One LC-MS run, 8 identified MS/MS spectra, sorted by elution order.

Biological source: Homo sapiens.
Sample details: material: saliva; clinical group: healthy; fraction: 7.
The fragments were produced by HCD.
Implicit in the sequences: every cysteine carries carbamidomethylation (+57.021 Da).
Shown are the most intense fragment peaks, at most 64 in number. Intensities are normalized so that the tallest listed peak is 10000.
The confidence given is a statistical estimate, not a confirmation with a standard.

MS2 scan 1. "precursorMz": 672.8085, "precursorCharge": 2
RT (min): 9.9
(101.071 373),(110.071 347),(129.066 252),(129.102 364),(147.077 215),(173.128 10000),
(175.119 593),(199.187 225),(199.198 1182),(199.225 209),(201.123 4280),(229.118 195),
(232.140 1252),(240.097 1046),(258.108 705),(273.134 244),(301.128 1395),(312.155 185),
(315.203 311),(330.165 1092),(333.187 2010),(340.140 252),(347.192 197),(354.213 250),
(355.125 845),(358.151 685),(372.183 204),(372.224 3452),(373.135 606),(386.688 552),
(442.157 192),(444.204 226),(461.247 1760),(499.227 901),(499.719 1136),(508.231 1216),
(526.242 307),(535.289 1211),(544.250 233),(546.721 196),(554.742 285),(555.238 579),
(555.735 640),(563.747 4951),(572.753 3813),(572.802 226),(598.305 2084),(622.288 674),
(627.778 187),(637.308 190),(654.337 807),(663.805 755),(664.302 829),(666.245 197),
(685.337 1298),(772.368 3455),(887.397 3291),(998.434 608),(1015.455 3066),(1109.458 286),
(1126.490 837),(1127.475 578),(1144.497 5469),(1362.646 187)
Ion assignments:
173.128: a2+
1144.497: y10+
563.747: y10-H2O++
201.123: b2+
572.753: y10++
772.368: y7+
887.397: y8+
1015.455: y9+
598.305: y5+
333.187: y3+
461.247: y4+
685.337: y6+
232.140: y2+
508.231: y9++
499.719: y9-NH3++
330.165: b3+
240.097: internal EQ-H2O
499.227: y9-H2O++
355.125: internal EQD-H2O
1126.490: y10-H2O+
664.302: prec-NH3++
663.805: prec-H2O++
258.108: internal EQ
622.288: y11++
998.434: y9-NH3+
373.135: internal EQD
175.119: y1+
555.238: b5-H2O+
1127.475: y10-NH3+
386.688: y7++
101.071: Imm-Q
110.071: Imm-H
444.204: y8++
229.118: internal VE
312.155: b3-H2O+
First choice: TVEQDSSHQTGR [99%]
Modified residues: none
Theoretical neutral mass: 1343.6066 Da

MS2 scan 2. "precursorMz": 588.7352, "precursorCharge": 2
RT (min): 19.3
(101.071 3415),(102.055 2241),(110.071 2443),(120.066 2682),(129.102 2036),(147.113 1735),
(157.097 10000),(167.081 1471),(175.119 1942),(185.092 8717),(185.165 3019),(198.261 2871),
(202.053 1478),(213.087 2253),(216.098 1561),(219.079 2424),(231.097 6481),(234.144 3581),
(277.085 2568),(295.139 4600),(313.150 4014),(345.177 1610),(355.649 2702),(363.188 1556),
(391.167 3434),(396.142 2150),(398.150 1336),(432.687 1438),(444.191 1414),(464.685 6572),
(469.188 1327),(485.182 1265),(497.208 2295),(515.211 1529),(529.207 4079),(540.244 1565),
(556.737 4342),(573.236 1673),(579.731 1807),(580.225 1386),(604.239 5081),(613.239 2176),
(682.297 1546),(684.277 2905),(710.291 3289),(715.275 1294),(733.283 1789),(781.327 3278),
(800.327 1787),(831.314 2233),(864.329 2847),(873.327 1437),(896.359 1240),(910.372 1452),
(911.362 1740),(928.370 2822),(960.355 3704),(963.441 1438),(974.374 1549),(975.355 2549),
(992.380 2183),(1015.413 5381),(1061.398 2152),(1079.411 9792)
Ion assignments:
157.097: a2+
1079.411: y9+
185.092: b2+
464.685: b8++
231.097: y2-H2O+
1015.413: y9-CH4SO+
604.239: y5+
295.139: b3-H2O+
556.737: prec-CH4SO++
529.207: b9++
313.150: b3+
391.167: b7++
101.071: Imm-Q
710.291: b6+
781.327: b7+
864.329: y7+
928.370: b8+
355.649: b6++
120.066: y1+
277.085: internal M(+15.99)E
975.355: y8-NH3+
110.071: Imm-H
219.079: internal AM(+15.99)
102.055: y1-H2O+
992.380: y8+
1061.398: y9-H2O+
396.142: y3+
579.731: prec-H2O++
733.283: y6+
800.327: y7-CH4SO+
573.236: b5+
540.244: y5-CH4SO+
216.098: internal SQ
974.374: y8-H2O+
682.297: a6+
167.081: b2-H2O+
444.191: b4+
580.225: prec-NH3++
398.150: internal MEH
469.188: internal MEHA
715.275: y6-H2O+
485.182: internal EHAM(+15.99)
First choice: PSQMEHAM(+15.99)ET [99%]
Modified residues: oxidation on M8
Theoretical neutral mass: 1175.4587 Da

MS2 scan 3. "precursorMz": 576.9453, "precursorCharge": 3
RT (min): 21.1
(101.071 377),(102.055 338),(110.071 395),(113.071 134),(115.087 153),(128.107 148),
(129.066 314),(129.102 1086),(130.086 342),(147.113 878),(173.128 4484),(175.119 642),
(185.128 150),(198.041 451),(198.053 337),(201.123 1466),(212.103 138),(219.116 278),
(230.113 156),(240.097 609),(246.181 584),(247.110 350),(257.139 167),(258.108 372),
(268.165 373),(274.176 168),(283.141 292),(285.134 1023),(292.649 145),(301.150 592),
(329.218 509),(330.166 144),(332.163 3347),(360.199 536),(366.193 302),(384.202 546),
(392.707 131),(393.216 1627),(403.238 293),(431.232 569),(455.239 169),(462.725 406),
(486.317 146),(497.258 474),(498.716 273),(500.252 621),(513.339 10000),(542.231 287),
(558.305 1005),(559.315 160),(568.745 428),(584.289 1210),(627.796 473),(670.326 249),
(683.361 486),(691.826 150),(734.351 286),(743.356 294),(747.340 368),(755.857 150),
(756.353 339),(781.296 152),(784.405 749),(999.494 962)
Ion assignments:
173.128: a2+
201.123: b2+
584.289: y6+
999.494: y10+
784.405: y8+
175.119: y1+
500.252: y10++
360.199: y4+
683.361: y7+
497.258: y5+
110.071: Imm-H
101.071: Imm-Q
756.353: y14-NH3++
102.055: Imm-E
691.826: y13-NH3++
755.857: y14-H2O++
292.649: y6++
330.166: b3+
392.707: y8++
First choice: TVEQ(+0.98)DRSQTVSHGGAR [90%]
Modified residues: deamidation on Q4
Theoretical neutral mass: 1727.8187 Da

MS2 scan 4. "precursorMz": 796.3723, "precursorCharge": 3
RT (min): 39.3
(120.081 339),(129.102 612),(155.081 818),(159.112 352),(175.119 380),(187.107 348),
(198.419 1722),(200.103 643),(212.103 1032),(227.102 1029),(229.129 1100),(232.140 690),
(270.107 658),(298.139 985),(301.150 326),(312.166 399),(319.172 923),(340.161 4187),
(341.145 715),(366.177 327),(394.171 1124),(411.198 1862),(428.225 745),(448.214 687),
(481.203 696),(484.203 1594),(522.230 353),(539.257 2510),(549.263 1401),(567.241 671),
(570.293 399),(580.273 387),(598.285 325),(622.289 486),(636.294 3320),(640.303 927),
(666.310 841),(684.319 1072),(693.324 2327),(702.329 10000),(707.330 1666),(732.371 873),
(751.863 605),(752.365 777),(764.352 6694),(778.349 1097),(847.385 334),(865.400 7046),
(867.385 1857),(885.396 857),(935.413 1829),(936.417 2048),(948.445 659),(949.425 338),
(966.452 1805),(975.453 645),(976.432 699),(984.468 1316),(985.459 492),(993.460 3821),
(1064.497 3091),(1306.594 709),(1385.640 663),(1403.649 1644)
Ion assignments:
702.329: y15++
865.400: y9+
764.352: y8+
340.161: internal PGGQ
993.460: y10+
636.294: y6+
1064.497: y11+
539.257: internal PGGQAQ
693.324: y15-H2O++
411.198: internal PGGQA
867.385: b9-H2O+
966.452: b10-H2O+
707.330: y7+
1403.649: y15+
484.203: internal PEAGE
549.263: y5+
984.468: b10+
212.103: internal NP
227.102: internal PE
298.139: internal PEA
319.172: y3+
885.396: b9+
155.081: internal PG
752.365: y16++ 13C
341.145: internal NPE
1306.594: y14+
976.432: y10-NH3+
232.140: y2+
448.214: y4+
1385.640: y15-H2O+
975.453: y10-H2O+
200.103: internal QA
751.863: y16++
580.273: b6-H2O+
175.119: y1+
159.112: a2+
187.107: b2+
847.385: y9-H2O+
301.150: b3+
598.285: b6+
First choice: VSNPEAGETVPGGQAQTGASTESGR [99%]
Modified residues: none
Theoretical neutral mass: 2386.0997 Da

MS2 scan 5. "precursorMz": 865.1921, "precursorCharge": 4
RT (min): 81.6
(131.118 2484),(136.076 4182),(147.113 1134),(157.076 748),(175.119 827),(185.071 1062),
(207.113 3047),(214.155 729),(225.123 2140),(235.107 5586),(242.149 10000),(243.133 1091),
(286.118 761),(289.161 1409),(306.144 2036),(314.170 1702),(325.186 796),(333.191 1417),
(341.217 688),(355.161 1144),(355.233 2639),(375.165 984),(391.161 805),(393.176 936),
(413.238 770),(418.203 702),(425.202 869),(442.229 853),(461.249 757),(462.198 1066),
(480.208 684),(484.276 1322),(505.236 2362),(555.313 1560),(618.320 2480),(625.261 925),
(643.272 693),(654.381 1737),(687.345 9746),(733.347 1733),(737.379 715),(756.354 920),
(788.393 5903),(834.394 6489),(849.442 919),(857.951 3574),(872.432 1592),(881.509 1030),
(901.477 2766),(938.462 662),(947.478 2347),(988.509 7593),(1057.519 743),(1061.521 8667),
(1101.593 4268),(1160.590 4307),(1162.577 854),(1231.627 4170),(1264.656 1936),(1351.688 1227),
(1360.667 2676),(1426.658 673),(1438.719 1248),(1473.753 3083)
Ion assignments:
687.345: y5+
988.509: y8+
788.393: y6+
1101.593: y9+
136.076: Imm-Y
901.477: y7+
306.144: internal YAA
1264.656: y10+
872.432: y15++
333.191: y2+
1438.719: y12+
1351.688: y11+
355.161: internal PEQ
147.113: y1+
393.176: internal YAAS
461.249: y3+
First choice: (+43.01)-KAGVETTTPSKQSNNKYAASSYLSLTPEQWK [90%]
Modified residues: carbamylation on the N-terminus
Theoretical neutral mass: 3456.7161 Da

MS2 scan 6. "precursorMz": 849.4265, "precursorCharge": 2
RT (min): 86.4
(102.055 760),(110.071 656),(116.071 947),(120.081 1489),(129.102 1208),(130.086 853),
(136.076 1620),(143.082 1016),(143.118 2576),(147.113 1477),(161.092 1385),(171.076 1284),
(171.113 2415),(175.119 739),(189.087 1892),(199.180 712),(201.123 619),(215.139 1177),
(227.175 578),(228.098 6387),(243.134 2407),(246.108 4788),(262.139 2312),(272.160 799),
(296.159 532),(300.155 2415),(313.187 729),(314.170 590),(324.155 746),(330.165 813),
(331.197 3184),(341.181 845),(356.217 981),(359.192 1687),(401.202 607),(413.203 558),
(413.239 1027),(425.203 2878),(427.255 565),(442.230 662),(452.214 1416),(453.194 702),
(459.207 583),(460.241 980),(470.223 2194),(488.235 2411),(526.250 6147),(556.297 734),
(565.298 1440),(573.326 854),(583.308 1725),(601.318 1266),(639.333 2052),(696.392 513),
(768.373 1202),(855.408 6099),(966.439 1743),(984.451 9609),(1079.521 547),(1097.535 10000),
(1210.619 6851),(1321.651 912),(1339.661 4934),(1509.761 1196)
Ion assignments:
1097.535: y9+
984.451: y8+
1210.619: y10+
228.098: b3-H2O+
526.250: y4+
855.408: y7+
1339.661: y11+
246.108: b3+
331.197: a4+
425.203: y3+
143.118: internal GL-CO
171.113: internal GL
300.155: internal GLE
488.235: b5+
243.134: internal LE
262.139: y2+
470.223: b5-H2O+
639.333: y5+
189.087: b2+
966.439: y8-H2O+
583.308: b6-H2O+
359.192: b4+
136.076: Imm-Y
147.113: y1+
161.092: a2+
171.076: b2-H2O+
601.318: b6+
129.102: y1-H2O+
768.373: y6+
1509.761: y13+
215.139: internal IT
413.239: internal GLEL
356.217: internal LEL
460.241: a5+
1321.651: y11-H2O+
573.326: a6+
130.086: y1-NH3+
341.181: b4-H2O+
330.165: internal LES
272.160: internal TGL
102.055: Imm-E
199.180: internal LL-CO
401.202: internal TGLE
459.207: internal LESE
227.175: internal LL
1079.521: y9-H2O+
696.392: b7-H2O+
First choice: STGLELLESEITYDK [99%]
Modified residues: none
Theoretical neutral mass: 1696.8407 Da

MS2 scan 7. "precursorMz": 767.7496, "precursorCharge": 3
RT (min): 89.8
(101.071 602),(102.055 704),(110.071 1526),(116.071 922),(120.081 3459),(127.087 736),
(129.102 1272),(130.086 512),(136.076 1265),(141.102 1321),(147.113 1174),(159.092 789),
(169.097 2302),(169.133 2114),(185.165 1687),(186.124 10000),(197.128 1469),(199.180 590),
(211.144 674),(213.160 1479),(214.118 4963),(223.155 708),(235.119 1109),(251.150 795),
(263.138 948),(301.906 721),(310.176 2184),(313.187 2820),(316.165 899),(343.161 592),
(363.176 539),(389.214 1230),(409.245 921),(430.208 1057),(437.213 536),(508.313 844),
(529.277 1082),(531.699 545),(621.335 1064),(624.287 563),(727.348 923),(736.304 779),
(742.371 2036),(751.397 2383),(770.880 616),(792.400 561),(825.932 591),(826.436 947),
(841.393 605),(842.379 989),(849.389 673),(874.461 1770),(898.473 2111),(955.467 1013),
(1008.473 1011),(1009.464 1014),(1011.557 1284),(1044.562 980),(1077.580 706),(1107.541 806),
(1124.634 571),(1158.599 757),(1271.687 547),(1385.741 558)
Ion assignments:
186.124: a2+
214.118: b2+
120.081: Imm-F
313.187: b3+
751.397: y7+
310.176: y2+
898.473: y8+
874.461: y15++
185.165: internal VL-CO
110.071: Imm-H
213.160: internal VL
1011.557: y9+
129.102: y1-H2O+
136.076: Imm-Y
147.113: y1+
235.119: internal PH
1044.562: y18++
263.138: internal VY
826.436: y14++ 13C
409.245: y3+
508.313: y4+
101.071: Imm-Q
343.161: internal GADV
825.932: y14++
1124.634: y10+
624.287: internal PHQNF
1385.741: y12+
363.176: internal QPH
130.086: y1-NH3+
First choice: NVVLQPHQNFLLFGADVVYK [99%]
Modified residues: none
Theoretical neutral mass: 2300.2317 Da

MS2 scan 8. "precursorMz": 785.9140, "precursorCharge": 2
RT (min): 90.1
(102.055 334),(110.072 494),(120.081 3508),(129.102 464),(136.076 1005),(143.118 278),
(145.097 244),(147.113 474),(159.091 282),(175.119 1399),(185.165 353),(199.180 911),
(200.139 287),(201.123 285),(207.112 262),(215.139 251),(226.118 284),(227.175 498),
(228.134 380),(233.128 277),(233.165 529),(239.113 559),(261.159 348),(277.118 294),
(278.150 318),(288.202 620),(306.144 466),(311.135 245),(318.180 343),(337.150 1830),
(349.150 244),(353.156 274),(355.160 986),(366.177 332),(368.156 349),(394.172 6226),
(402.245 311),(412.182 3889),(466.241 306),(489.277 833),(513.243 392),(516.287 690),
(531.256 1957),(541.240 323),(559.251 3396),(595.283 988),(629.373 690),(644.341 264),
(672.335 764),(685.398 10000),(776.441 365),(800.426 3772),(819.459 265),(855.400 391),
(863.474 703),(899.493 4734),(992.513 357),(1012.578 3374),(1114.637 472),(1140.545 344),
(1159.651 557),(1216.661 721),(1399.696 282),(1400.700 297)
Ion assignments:
685.398: y6+
394.172: b5-H2O+
899.493: y8+
412.182: b5+
800.426: y7+
120.081: Imm-F
559.251: b6+
1012.578: y9+
531.256: a6+
337.150: b4-H2O+
175.119: y1+
355.160: b4+
489.277: y4+
672.335: b7+
1216.661: y11+
288.202: y2+
1159.651: y10+
233.165: internal FI-CO
306.144: internal TGF
228.134: internal NL
261.159: internal FI
318.180: internal GFI
541.240: b6-H2O+
402.245: y3+
200.139: internal NL-CO
226.118: a3+
644.341: a7+
First choice: (-17.03)-QAATGFIVDPVSNLR [99%]
Modified residues: cyclisation to pyroglutamate on the N-terminus
Theoretical neutral mass: 1569.8151 Da